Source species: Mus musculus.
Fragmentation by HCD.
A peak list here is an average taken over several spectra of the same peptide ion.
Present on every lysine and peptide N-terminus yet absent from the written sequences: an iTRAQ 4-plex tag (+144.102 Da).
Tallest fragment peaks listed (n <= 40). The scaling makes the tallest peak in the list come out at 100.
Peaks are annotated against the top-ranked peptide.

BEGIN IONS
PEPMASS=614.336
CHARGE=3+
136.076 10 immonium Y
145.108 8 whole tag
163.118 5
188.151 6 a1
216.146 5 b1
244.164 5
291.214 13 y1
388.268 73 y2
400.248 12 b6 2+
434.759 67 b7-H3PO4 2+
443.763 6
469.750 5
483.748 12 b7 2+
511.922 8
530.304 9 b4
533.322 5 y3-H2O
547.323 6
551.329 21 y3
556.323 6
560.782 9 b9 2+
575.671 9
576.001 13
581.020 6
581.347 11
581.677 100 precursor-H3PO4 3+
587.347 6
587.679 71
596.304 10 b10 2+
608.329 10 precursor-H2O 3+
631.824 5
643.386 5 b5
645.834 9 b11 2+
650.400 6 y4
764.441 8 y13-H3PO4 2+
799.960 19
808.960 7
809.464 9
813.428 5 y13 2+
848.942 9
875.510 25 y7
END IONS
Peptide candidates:
1. ASNLLRS[Phospho]PGAVYPK: very strong, 99%
PTMs: phosphorylation on S7
Formula: C74[13C]6H134N21[15N]2O24P
Calculated monoisotopic mass: 1839.9852 Da
Share of listed intensity explained: 67%
Order taken from the database: S2-L4, P8-G9